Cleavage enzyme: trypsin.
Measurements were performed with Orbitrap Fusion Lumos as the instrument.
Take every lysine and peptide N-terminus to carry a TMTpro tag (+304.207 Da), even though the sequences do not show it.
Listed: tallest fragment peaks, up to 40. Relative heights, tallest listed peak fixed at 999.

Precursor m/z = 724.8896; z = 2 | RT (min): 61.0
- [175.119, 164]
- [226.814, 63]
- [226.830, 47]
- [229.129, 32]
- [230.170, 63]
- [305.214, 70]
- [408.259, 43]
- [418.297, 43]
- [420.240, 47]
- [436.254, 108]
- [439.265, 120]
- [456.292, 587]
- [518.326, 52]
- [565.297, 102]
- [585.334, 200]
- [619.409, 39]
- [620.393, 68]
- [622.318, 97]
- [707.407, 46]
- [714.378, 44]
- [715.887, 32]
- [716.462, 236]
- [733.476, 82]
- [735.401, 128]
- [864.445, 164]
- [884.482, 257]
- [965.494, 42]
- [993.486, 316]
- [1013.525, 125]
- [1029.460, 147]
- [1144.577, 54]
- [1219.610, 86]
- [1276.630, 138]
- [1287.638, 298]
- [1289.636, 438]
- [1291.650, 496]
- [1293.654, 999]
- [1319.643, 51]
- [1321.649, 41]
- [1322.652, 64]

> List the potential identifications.
1. MEGIEEPLAR (prob. 99%)

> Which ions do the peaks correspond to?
{"y1+": 175.119, "y2-NH3+": 229.129, "cleaved tag": 305.214, "a1+": 408.259, "b1+": 436.254, "y4-NH3+": 439.265, "y4+": 456.292, "b2+": 565.297, "y5+": 585.334, "b3+": 622.318, "a4+": 707.407, "y6+": 714.378, "precursor-H2O++": 715.887, "b4+": 735.401, "b5+": 864.445, "y8+": 884.482, "a6+": 965.494, "b6+": 993.486, "y9+": 1013.525}
Another precursor seems to contribute: ITTLPPAK [z=2] - y3+ 619.409, b3+ 620.393, y4+ 716.462, b4+ 733.476